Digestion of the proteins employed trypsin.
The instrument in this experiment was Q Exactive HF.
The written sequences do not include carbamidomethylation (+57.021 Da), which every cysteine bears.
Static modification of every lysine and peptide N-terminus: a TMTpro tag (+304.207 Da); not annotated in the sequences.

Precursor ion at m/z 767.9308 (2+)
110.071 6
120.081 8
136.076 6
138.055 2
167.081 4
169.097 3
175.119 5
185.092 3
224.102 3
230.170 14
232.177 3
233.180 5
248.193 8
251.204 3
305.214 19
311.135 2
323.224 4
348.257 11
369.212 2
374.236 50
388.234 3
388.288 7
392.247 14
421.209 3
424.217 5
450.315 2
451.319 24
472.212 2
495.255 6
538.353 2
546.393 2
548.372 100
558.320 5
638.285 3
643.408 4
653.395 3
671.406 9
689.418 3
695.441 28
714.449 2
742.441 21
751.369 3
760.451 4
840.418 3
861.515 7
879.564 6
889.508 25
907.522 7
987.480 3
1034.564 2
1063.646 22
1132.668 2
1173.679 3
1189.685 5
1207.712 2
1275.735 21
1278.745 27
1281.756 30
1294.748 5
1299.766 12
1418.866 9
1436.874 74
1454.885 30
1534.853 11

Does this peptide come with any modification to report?
Reportable modification: yes; phosphorylation on S1.

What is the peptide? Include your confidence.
{"S(+79.97)PSLAFPK": "near certain"}

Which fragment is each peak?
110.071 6 unknown
120.081 8 immonium F
136.076 6 unknown
138.055 2 unknown
167.081 4 unknown
169.097 3 unknown
175.119 5 unknown
185.092 3 unknown
224.102 3 unknown
230.170 14 unknown
232.177 3 unknown
233.180 5 unknown
248.193 8 unknown
251.204 3 unknown
305.214 19 intact tag
311.135 2 unknown
323.224 4 unknown
348.257 11 unknown
369.212 2 internal PSLA
374.236 50 unknown
388.234 3 unknown
388.288 7 unknown
392.247 14 unknown
421.209 3 unknown
424.217 5 unknown
450.315 2 unknown
451.319 24 y1
472.212 2 b1
495.255 6 unknown
538.353 2 unknown
546.393 2 unknown
548.372 100 y2
558.320 5 b3-98
638.285 3 b3-18
643.408 4 unknown
653.395 3 unknown
671.406 9 b4-98
689.418 3 unknown
695.441 28 y3
714.449 2 unknown
742.441 21 b5-98
751.369 3 b4-18
760.451 4 unknown
840.418 3 b5
861.515 7 unknown
879.564 6 y5
889.508 25 b6-98
907.522 7 unknown
987.480 3 b6
1034.564 2 unknown
1063.646 22 y7
1132.668 2 unknown
1173.679 3 unknown
1189.685 5 unknown
1207.712 2 unknown
1275.735 21 unknown
1278.745 27 unknown
1281.756 30 unknown
1294.748 5 unknown
1299.766 12 unknown
1418.866 9 unknown
1436.874 74 unknown
1454.885 30 unknown
1534.853 11 prec

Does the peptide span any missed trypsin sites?
Missed sites: 0.

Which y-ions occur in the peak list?
y1, y2, y3, y5 and y7.

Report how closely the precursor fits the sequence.
Theory gives m/z 767.9299; the error is then +1.1 ppm.